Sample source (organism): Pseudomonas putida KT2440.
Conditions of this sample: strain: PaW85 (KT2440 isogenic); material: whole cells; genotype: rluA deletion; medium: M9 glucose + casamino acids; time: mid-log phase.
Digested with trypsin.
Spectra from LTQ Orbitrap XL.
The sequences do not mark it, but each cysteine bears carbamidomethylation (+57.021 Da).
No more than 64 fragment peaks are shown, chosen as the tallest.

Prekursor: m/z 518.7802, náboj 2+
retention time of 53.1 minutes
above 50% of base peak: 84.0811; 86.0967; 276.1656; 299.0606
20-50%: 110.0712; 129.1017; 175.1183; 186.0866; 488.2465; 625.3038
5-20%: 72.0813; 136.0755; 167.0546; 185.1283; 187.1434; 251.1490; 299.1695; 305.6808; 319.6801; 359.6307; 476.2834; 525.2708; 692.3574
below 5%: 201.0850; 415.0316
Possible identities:
1. ANLLHPDTR: 99%
Elemental formula: C44H73N15O14; Mass error: -0.3 ppm; Explained intensity: 52%; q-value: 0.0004
Peak annotations: 175.12 -> y1 | 276.17 -> y2 | 488.25 -> y4 | 625.30 -> y5 | 186.09 -> b2 | 299.17 -> b3 | 251.15 -> int. LH | 86.10 -> imm L/I | 110.07 -> imm H